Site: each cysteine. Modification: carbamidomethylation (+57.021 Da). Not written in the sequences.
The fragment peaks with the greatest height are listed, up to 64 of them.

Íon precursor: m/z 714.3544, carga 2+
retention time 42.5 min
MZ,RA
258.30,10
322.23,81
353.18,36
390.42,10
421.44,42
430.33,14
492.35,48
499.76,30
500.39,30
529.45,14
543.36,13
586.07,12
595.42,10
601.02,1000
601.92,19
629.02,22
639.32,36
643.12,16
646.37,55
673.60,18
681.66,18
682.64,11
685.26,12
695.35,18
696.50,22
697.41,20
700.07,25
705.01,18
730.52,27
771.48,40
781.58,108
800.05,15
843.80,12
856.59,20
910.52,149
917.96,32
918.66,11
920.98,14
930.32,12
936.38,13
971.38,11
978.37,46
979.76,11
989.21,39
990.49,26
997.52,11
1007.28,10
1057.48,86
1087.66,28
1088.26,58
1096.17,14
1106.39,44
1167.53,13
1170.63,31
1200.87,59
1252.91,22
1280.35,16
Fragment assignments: [(322.23, "y2"), (353.18, "b3-H2O"), (421.44, "y3"), (492.35, "y4"), (500.39, "b4-H2O"), (639.32, "y5"), (771.48, "b7-H2O"), (781.58, "y7"), (910.52, "y8"), (990.49, "b9-NH3"), (1057.48, "y9"), (1106.39, "b10"), (1170.63, "y10")]
Interpretation: EQLFEAAM[Oxidation]AVFR
Confidence: 0.99
PTMs: oxidation on M8
Formula: C64H98N16O19S
Calculated monoisotopic mass: 1426.6915 Da
Backbone bonds with an ion: 8 of 11
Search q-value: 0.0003
Precursor neutral mass: 1426.694 Da
Stretches of unproven order: E1-Q2, F11-R12

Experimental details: Organisms in this study: Acetobacterium wieringae and Anaerotignum neopropionicum DSM 3847. Recorded for this sample: strain: Acetobacterium wieringae strain JM + Anaerotignum neopropionicum DSM 3847; material: cell pellet; treatment: carbon monoxide with 20 mM acetate; medium: basal medium with 1 mM formate, 0.1 g/L yeast extract, 20 mM acetate, CO/N2/CO2 (50:30:20) headspace; time: day 4; extract: SDS lysate, in-gel trypsin digest; fraction: gel slice 1. Proteolytic enzyme: trypsin. Spectra were recorded on LTQ Orbitrap using CID fragmentation. Fragments were measured at unit resolution, so match them within 0.5 m/z.